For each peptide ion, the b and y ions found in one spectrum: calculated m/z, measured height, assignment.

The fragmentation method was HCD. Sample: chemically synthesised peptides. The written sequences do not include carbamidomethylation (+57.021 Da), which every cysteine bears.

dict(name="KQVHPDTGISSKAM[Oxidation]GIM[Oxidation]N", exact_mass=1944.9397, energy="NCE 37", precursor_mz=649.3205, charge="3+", mz=[133.061, 247.148, 257.161, 280.096, 295.674, 353.188, 356.229, 403.711, 432.222, 450.202, 488.764, 493.288, 532.280, 575.796, 621.297, 639.844, 668.274, 675.362, 705.368, 748.880, 777.391, 796.369, 806.416, 833.933, 863.437, 883.401, 907.450, 970.433, 976.521, 1063.553, 1150.585, 1278.680], h=[57, 1, 6, 68, 1, 23, 15, 4, 30, 3, 6, 100, 5, 1, 3, 2, 2, 7, 10, 1, 5, 2, 5, 3, 28, 3, 4, 8, 13, 5, 5, 1], label=["y1", "b4++", "b2", "y2", "b5++", "b6++", "b3", "b7++", "b8++", "y4", "b9++", "b4", "b10++", "b11++", "y12++", "b12++", "y6", "b13++", "b6", "b14++", "b15++", "y7", "b7", "b16++", "b8", "y8", "b17++", "y9", "b9", "b10", "b11", "b12"])

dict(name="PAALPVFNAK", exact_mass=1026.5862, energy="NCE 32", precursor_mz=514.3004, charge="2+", mz=[147.113, 169.097, 240.134, 332.193, 338.195, 353.218, 479.261, 675.382, 788.466, 859.504, 930.541], h=[21, 46, 87, 6, 5, 16, 20, 100, 12, 29, 21], label=["y1", "b2", "b3", "y3", "y6++", "b4", "y4", "y6", "y7", "y8", "y9"])

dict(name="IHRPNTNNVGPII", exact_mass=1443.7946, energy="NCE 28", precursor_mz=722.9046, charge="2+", mz=[251.150, 342.239, 399.260, 407.251, 474.244, 498.329, 523.778, 552.289, 600.815, 657.357, 666.363, 833.438, 947.481, 1038.558, 1046.549, 1103.570, 1194.659], h=[16, 56, 36, 39, 52, 10, 27, 73, 63, 100, 23, 10, 22, 14, 88, 90, 18], label=["b2", "y3", "y4", "b3", "b8++", "y5", "b9++", "b10++", "b11++", "b12++", "y12++", "b7", "b8", "y10", "b9", "b10", "y11"])

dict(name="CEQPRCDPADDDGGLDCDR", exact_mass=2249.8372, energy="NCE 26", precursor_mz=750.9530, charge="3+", mz=[175.119, 290.081, 396.669, 418.139, 450.177, 473.679, 511.696, 522.205, 557.724, 565.203, 615.237, 653.254, 672.751, 678.288, 730.264, 735.309, 758.775, 787.286, 792.331, 843.828, 901.341, 907.357, 917.360, 946.351, 981.389, 1022.384, 1114.440, 1137.411, 1208.448, 1305.501], h=[14, 47, 7, 51, 22, 44, 6, 11, 38, 59, 53, 61, 31, 23, 44, 39, 20, 18, 77, 12, 5, 44, 100, 57, 46, 44, 15, 48, 5, 19], label=["y1", "b2", "y7++", "b3", "y3", "b7++", "y9++", "b8++", "b9++", "y4", "b10++", "y12++", "b11++", "y5", "b12++", "y6", "b13++", "b14++", "y7", "b15++", "b16++", "y8", "y16++", "b7", "y17++", "y9", "b9", "y10", "y11", "y12"])

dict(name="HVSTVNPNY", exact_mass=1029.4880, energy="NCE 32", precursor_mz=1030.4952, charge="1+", mz=[237.135, 296.124, 324.167, 393.177, 425.214, 507.220, 524.283, 638.326], h=[100, 7, 13, 50, 24, 11, 30, 60], label=["b2", "y2", "b3", "y3", "b4", "y4", "b5", "b6"])

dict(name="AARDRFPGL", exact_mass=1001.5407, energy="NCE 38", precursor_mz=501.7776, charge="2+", mz=[132.102, 143.081, 189.123, 285.659, 286.176, 299.183, 359.193, 407.720, 414.210, 430.741, 433.245, 436.230, 466.259, 570.311, 589.346, 704.373, 871.453], h=[27, 20, 7, 100, 89, 13, 13, 6, 36, 6, 11, 11, 10, 5, 32, 47, 3], label=["y1", "b2", "y2", "b5++", "y3", "b3", "b6++", "b7++", "b4", "y7++", "y4", "b8++", "y8++", "b5", "y5", "y6", "b8"])

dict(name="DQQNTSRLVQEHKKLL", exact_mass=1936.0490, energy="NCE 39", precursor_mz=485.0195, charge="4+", mz=[132.102, 187.144, 244.093, 245.186, 319.721, 373.281, 448.272, 450.945, 484.628, 497.806, 501.376, 522.642, 638.435, 675.914, 726.438, 767.477, 895.536], h=[100, 14, 47, 27, 29, 34, 5, 15, 19, 6, 26, 20, 13, 11, 10, 8, 6], label=["y1", "y3++", "b2", "y2", "y5++", "y3", "y7++", "y11+++", "y12+++", "y8++", "y4", "y13+++", "y5", "y11++", "y12++", "y6", "y7"])

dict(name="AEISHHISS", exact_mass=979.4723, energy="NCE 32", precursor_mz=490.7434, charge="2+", mz=[106.050, 193.082, 201.087, 314.171, 334.162, 390.704, 394.706, 438.222, 443.225, 455.225, 538.262, 580.284, 667.316, 675.321, 780.400, 788.405, 909.442], h=[23, 37, 100, 4, 6, 10, 6, 16, 41, 9, 12, 19, 60, 71, 43, 11, 4], label=["y1", "y2", "b2", "b3", "y6++", "y7++", "b7++", "b8++", "y4", "y8++", "b5", "y5", "y6", "b6", "y7", "b7", "y8"])

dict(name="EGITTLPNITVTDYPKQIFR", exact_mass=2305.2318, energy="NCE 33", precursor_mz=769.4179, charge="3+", mz=[175.119, 187.071, 300.155, 322.187, 346.216, 394.742, 401.203, 435.271, 476.274, 502.251, 533.788, 563.330, 584.311, 615.335, 633.846, 684.370, 691.425, 740.912, 788.478, 797.933, 846.459, 903.001, 951.541, 953.525, 1004.049, 1066.567, 1066.568, 1167.616, 1266.684, 1367.732, 1480.816, 1594.859, 1691.911], h=[8, 32, 18, 6, 1, 4, 7, 5, 3, 6, 1, 6, 6, 2, 4, 12, 3, 9, 32, 10, 100, 12, 36, 6, 4, 15, 15, 43, 20, 33, 6, 3, 5], label=["y1", "b2", "b3", "y2", "y5++", "y6++", "b4", "y3", "y7++", "b5", "y8++", "y4", "y9++", "b6", "y10++", "y11++", "y5", "y12++", "y6", "y13++", "y14++", "y15++", "y7", "y16++", "y17++", "b19++", "y8", "y9", "y10", "y11", "y12", "y13", "y14"])

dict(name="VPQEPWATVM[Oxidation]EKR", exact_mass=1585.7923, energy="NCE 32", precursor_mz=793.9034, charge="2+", mz=[175.119, 197.128, 303.214, 325.187, 454.230, 567.292, 579.292, 678.360, 695.843, 744.369, 779.408, 850.445, 1036.524, 1133.577, 1262.620, 1390.678], h=[19, 12, 14, 9, 40, 24, 3, 4, 3, 59, 11, 15, 5, 100, 17, 9], label=["y1", "b2", "y2", "b3", "b4", "y9++", "y4", "y5", "y11++", "y12++", "y6", "y7", "y8", "y9", "y10", "y11"])

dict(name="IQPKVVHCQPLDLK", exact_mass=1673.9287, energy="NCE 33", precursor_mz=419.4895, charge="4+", mz=[147.113, 242.150, 260.197, 293.184, 375.224, 478.603, 481.766, 488.308, 505.758, 510.282, 545.795, 585.361, 604.826, 668.874, 873.450], h=[67, 44, 100, 9, 32, 3, 7, 10, 8, 3, 16, 30, 3, 7, 8], label=["y1", "b2", "y2", "y5++", "y3", "y12+++", "b8++", "y4", "y8++", "b13+++", "b9++", "y5", "y10++", "y11++", "y7"])

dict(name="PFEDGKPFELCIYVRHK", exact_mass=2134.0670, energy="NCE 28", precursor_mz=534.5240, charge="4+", mz=[147.113, 245.128, 337.661, 374.171, 386.187, 440.273, 487.927, 488.263, 489.198, 539.341, 546.219, 549.633, 580.785, 587.975, 609.327, 617.975, 630.989, 660.800, 663.661, 680.012, 682.861, 702.405, 731.387], h=[25, 40, 13, 20, 9, 8, 81, 58, 41, 19, 10, 23, 15, 16, 18, 18, 50, 13, 17, 57, 21, 43, 100], label=["y1", "b2", "b6++", "b3", "b7++", "y3", "y11+++", "y7++", "b4", "y4", "b5", "y13+++", "b10++", "y14+++", "y9++", "b15+++", "y15+++", "b11++", "b16+++", "y16+++", "y10++", "y5", "y11++"])

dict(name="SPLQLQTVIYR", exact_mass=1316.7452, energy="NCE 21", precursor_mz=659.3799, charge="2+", mz=[175.119, 185.092, 298.176, 338.182, 426.235, 451.266, 510.795, 539.319, 550.335, 567.338, 615.864, 651.382, 667.377, 768.425, 779.441, 867.493, 892.525, 980.578, 1020.584, 1133.668, 1143.641], h=[16, 24, 35, 34, 67, 40, 6, 45, 21, 51, 46, 75, 27, 8, 88, 17, 100, 14, 59, 24, 6], label=["y1", "b2", "b3", "y2", "b4", "y3", "y8++", "b5", "y4", "y9++", "y10++", "y5", "b6", "b7", "y6", "b8", "y7", "b9", "y8", "y9", "b10"])

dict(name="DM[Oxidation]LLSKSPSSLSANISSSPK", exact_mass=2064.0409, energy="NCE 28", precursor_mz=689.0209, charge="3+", mz=[147.113, 244.166, 263.070, 331.198, 376.154, 418.230, 488.244, 489.238, 502.275, 505.262, 576.270, 588.302, 618.346, 631.818, 637.833, 667.337, 681.349, 724.359, 732.389, 745.396, 780.901, 788.912, 791.397, 803.426, 845.455, 890.458, 901.997, 911.449, 975.482, 1003.542, 1062.514, 1090.574, 1177.606, 1274.659, 1361.691], h=[7, 15, 71, 8, 53, 9, 5, 18, 5, 47, 11, 6, 18, 9, 11, 10, 7, 5, 52, 11, 10, 35, 16, 54, 34, 100, 39, 5, 9, 12, 15, 11, 6, 14, 5], label=["y1", "y2", "b2", "y3", "b3", "y4", "b9++", "b4", "y10++", "y5", "b5", "b11++", "y6", "b12++", "y13++", "b13++", "y14++", "b14++", "y7", "y15++", "b15++", "y16++", "b7", "y8", "y17++", "y9", "y18++", "b18++", "b9", "y10", "b10", "y11", "y12", "y13", "y14"])